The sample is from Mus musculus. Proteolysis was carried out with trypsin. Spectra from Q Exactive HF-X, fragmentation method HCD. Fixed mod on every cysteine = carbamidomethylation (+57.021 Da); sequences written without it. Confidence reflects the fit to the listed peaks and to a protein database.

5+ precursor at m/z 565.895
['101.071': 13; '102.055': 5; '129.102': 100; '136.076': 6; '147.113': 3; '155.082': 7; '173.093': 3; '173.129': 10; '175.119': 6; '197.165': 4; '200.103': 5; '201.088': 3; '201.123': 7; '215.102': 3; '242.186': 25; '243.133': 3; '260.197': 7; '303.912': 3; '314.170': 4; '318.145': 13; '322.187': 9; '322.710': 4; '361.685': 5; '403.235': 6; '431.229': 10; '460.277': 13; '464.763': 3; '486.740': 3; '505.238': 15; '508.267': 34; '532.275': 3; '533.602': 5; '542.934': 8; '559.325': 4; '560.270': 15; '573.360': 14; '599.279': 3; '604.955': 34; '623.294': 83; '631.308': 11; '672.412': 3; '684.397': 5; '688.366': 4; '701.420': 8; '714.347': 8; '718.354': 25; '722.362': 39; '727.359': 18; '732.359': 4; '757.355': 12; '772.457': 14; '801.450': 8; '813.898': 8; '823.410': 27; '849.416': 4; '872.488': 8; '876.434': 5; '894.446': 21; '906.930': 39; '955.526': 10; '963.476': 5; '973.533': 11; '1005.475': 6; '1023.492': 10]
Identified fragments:
y1 +K 147.113
y2 +L 260.197
y4 +AE 460.277
y5 +I 573.360
y6 +Q 701.420
y7 +A 772.457
b9^2 486.740
b10^2 +F 560.270
b13^2 +HEQ 757.355
b13^3 505.238
b14^2 +I 813.898
b14^3 542.934
b15^2 +A 849.416
b16^2 +D 906.930
b16^3 604.955
b17^2 +L 963.476
y1-H2O 129.102
y6-NH3 684.397
internal IAE 314.170
immonium Q 101.071
immonium E 102.055
Ranking:
* RKLEGDASDFHEQIADLQAQIAELK (0.99)
Formula: C122H197N35O42
Theoretical neutral mass: 2824.4355 Da
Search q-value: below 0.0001
Protein's organism: Mus musculus
Neutral mass: 2824.439 Da
Likely interfering peptide: LKPGYLEATVDWFR, 3+, precursor 565.64. Ions: y1 175.119, b2 242.186, y2 322.187, y3 508.267, b5 559.325, y4 623.294, b6 672.412, y5 722.362, b7 801.450, y6 823.410, b8 872.488, y7 894.446, b9 973.533, y8 1023.492